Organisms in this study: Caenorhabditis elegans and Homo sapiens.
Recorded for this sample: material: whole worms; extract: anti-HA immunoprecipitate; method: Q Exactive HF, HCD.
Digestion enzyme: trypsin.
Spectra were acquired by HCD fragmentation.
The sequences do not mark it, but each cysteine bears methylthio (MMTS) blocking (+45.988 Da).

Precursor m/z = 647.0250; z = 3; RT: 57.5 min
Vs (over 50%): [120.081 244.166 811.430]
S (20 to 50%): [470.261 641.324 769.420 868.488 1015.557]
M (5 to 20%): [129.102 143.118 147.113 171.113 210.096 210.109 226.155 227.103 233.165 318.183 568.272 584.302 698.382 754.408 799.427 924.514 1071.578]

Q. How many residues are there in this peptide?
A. The peptide is 19 residues long.

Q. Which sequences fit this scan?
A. {"LKEQGAAAVFIGIGNPEPK": 0.99}

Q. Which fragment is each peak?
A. [(147.11, "y1"), (244.17, "y2"), (470.26, "y4"), (584.30, "y5"), (641.32, "y6"), (754.41, "y7"), (811.43, "y8"), (924.51, "y9"), (1071.58, "y10"), (698.38, "b7"), (769.42, "b8"), (868.49, "b9"), (1015.56, "b10"), (129.10, "y1-H2O"), (226.16, "y2-H2O"), (143.12, "internal AV-CO"), (171.11, "internal AV"), (227.10, "internal PE"), (318.18, "internal AVF"), (120.08, "imm. F")]

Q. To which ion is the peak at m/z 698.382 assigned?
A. The annotation at m/z 698.382 is b7, which stands for the first 7 residues (LKEQGAA), charge 1+.

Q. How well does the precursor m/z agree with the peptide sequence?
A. Taking 647.0264 as the calculated m/z, the error equals -2.2 ppm.